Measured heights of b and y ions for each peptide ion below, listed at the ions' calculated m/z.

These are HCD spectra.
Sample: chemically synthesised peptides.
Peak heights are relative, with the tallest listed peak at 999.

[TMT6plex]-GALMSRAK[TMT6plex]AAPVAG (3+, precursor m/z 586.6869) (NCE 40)
147.076 , 428 "y2";
287.192 , 265 "b1";
343.198 , 489 "y4";
358.229 , 346 "b2";
423.247 , 265 "b6²⁺";
458.765 , 82 "b7²⁺";
471.313 , 999 "b3";
578.854 , 82 "y10²⁺";
602.353 , 571 "b4";
637.394 , 102 "b8²⁺";
644.374 , 122 "y11²⁺";
672.913 , 245 "b9²⁺";
689.385 , 183 "b5";
700.916 , 346 "y12²⁺";
708.432 , 591 "b10²⁺";
736.434 , 102 "y13²⁺";
756.958 , 265 "b11²⁺";
806.492 , 163 "b12²⁺";
913.567 , 102 "y8";
916.524 , 122 "b7"

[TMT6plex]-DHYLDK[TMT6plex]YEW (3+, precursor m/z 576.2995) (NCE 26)
205.097 , 207 "y1";
241.632 , 94 "b2²⁺";
323.163 , 415 "b3²⁺";
334.140 , 57 "y2";
345.197 , 57 "b1";
379.705 , 207 "b4²⁺";
437.219 , 321 "b5²⁺";
482.256 , 830 "b2";
497.203 , 38 "y3";
541.790 , 19 "y6²⁺";
615.848 , 735 "b6²⁺";
623.321 , 38 "y7²⁺";
645.319 , 302 "b3";
697.379 , 660 "b7²⁺";
758.403 , 38 "b4";
761.901 , 999 "b8²⁺";
854.461 , 170 "y4";
873.430 , 94 "b5";
969.488 , 471 "y5";
1082.572 , 170 "y6";
1245.635 , 19 "y7"

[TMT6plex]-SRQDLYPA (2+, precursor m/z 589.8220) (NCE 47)
187.108 , 410 "y2";
317.202 , 20 "b1";
358.698 , 999 "b4²⁺";
415.240 , 50 "b5²⁺";
473.303 , 60 "b2";
496.772 , 10 "b6²⁺";
601.362 , 20 "b3";
716.389 , 260 "b4";
829.473 , 40 "b5"

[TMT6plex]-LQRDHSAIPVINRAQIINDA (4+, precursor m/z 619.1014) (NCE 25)
205.082 , 200 "y2";
319.125 , 160 "y3";
371.724 , 30 "b4²⁺";
384.223 , 20 "b8³⁺";
416.573 , 30 "b9³⁺";
432.209 , 50 "y4";
449.596 , 10 "b10³⁺";
519.288 , 40 "b7²⁺";
545.293 , 20 "y5";
575.830 , 260 "b8²⁺";
577.339 , 90 "b13³⁺";
601.018 , 60 "b14³⁺";
643.704 , 539 "b15³⁺";
673.891 , 140 "b10²⁺";
681.399 , 999 "b16³⁺";
719.094 , 799 "b17³⁺";
730.433 , 10 "b11²⁺";
757.108 , 490 "b18³⁺";
795.450 , 210 "b19³⁺";
965.053 , 10 "b15²⁺";
1021.595 , 20 "b16²⁺"

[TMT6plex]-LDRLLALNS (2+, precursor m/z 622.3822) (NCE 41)
106.050 , 156 "y1";
220.093 , 500 "y2";
333.177 , 62 "y3";
343.254 , 781 "b1";
364.237 , 281 "b4²⁺";
420.779 , 874 "b5²⁺";
456.297 , 968 "b6²⁺";
458.281 , 999 "b2";
512.839 , 656 "b7²⁺";
569.861 , 593 "b8²⁺";
614.382 , 562 "b3";
727.466 , 187 "b4";
786.483 , 687 "y7";
840.550 , 437 "b5";
901.510 , 156 "y8";
911.588 , 593 "b6";
1024.672 , 156 "b7"

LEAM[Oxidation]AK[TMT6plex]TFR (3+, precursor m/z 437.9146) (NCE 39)
175.119 , 818 "y1";
243.134 , 636 "b2";
314.171 , 91 "b3";
322.187 , 182 "y2";
390.750 , 272 "y4²⁺";
423.235 , 272 "y3";
426.269 , 999 "y5²⁺";
499.786 , 227 "y6²⁺";
535.305 , 681 "y7²⁺";
599.826 , 318 "y8²⁺"

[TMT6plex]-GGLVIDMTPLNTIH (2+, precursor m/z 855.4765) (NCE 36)
156.077 , 999 "y1";
269.161 , 150 "y2";
287.192 , 30 "b1";
344.213 , 50 "b2";
370.208 , 50 "y3";
457.297 , 180 "b3";
484.251 , 40 "y4";
556.366 , 260 "b4";
669.450 , 120 "b5";
694.388 , 30 "y6";
784.477 , 350 "b6";
915.517 , 130 "b7";
1016.565 , 210 "b8";
1226.702 , 20 "b10";
1340.745 , 10 "b11"

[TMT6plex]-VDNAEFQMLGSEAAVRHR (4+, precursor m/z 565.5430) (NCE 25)
175.119 , 90 "y1";
312.178 , 20 "y2";
329.239 , 30 "b1";
355.214 , 40 "y6²⁺";
365.872 , 20 "y10³⁺";
409.552 , 10 "y11³⁺";
419.736 , 20 "y7²⁺";
444.266 , 50 "b2";
452.238 , 20 "y12³⁺";
463.252 , 80 "y8²⁺";
491.762 , 999 "y9²⁺";
501.261 , 50 "y13³⁺";
548.305 , 899 "y10²⁺";
558.308 , 250 "b3";
613.825 , 969 "y11²⁺";
629.346 , 360 "b4";
677.854 , 430 "y12²⁺";
751.388 , 320 "y13²⁺";
758.388 , 749 "b5";
815.910 , 30 "y14²⁺";
905.457 , 90 "b6";
1033.515 , 80 "b7";
1164.556 , 20 "b8"

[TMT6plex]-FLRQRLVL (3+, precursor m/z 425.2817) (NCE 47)
132.102 , 180 "y1";
231.170 , 110 "y2";
323.716 , 350 "b3²⁺";
377.239 , 999 "b1";
387.745 , 160 "b4²⁺";
392.761 , 30 "y6²⁺";
465.795 , 10 "b5²⁺";
490.323 , 280 "b2";
628.414 , 70 "y5";
646.424 , 70 "b3";
774.482 , 140 "b4"

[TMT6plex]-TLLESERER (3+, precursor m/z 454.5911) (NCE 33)
175.119 , 709 "y1";
230.635 , 290 "y3²⁺";
295.156 , 60 "y4²⁺";
304.162 , 130 "y2";
331.218 , 310 "b1";
338.672 , 919 "y5²⁺";
444.302 , 999 "b2";
459.736 , 30 "y7²⁺";
516.278 , 140 "y8²⁺";
529.806 , 220 "b7²⁺";
557.386 , 629 "b3";
594.327 , 440 "b8²⁺";
676.337 , 80 "y5";
686.429 , 400 "b4";
805.380 , 40 "y6"

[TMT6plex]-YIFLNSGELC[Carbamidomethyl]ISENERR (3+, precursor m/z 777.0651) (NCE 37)
166.114 , 615 "y2²⁺";
175.119 , 615 "y1";
287.656 , 384 "y4²⁺";
331.220 , 384 "y2";
352.178 , 77 "y5²⁺";
393.234 , 538 "b1";
395.694 , 154 "y6²⁺";
452.236 , 154 "y7²⁺";
506.318 , 615 "b2";
588.793 , 692 "y9²⁺";
653.386 , 999 "b3";
681.825 , 154 "y11²⁺";
725.341 , 154 "y12²⁺";
766.470 , 768 "b4";
782.363 , 230 "y13²⁺";
790.380 , 230 "y6";
838.905 , 154 "y14²⁺";
880.513 , 538 "b5";
903.464 , 154 "y7";
912.439 , 384 "y15²⁺";
967.545 , 230 "b6";
968.981 , 384 "y16²⁺";
1024.567 , 230 "b7";
1078.038 , 230 "b16²⁺";
1153.609 , 461 "b8"